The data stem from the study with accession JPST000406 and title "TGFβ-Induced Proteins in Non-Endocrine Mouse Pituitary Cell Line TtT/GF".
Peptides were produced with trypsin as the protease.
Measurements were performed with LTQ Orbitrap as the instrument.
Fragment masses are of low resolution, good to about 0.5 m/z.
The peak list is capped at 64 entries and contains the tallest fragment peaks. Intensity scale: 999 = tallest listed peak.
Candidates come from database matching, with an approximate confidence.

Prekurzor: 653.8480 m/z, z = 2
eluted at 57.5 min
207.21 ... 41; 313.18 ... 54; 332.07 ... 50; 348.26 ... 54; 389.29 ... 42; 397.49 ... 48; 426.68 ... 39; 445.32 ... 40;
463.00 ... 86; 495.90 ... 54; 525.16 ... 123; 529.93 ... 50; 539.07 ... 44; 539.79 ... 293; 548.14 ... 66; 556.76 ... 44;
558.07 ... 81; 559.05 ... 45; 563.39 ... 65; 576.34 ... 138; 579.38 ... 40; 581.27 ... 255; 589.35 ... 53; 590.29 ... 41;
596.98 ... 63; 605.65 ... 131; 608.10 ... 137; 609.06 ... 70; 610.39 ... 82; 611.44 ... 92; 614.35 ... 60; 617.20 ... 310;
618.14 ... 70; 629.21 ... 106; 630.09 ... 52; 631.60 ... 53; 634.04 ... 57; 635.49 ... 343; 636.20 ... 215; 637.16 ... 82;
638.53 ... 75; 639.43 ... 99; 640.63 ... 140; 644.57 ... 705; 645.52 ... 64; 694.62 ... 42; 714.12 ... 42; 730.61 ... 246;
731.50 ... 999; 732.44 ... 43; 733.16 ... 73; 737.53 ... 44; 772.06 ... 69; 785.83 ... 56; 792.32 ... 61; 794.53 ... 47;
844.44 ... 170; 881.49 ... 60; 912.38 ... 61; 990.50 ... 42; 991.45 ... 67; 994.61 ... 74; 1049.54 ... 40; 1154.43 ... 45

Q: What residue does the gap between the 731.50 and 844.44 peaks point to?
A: The spacing of 112.94 matches leucine or isoleucine (L/I), whose residue mass is 113.08.

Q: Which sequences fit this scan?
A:
1) LDSFLPAHLC[Carbamidomethyl]K[Label:13C(6)] - 99%

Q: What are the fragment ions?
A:
y2: 313.18
y4: 563.39
y6: 731.50
y7: 844.44
y8: 991.45
y9^2: 539.79
b4: 463.00
b5: 576.34
b8: 881.49
b9: 994.61
b4-H2O: 445.32
parent-H2O^2: 644.57
y6 13C: 732.44

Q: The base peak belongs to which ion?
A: At m/z 731.50 the ion is y6, which denotes the last 6 residues (PAHLCK), charge 1+.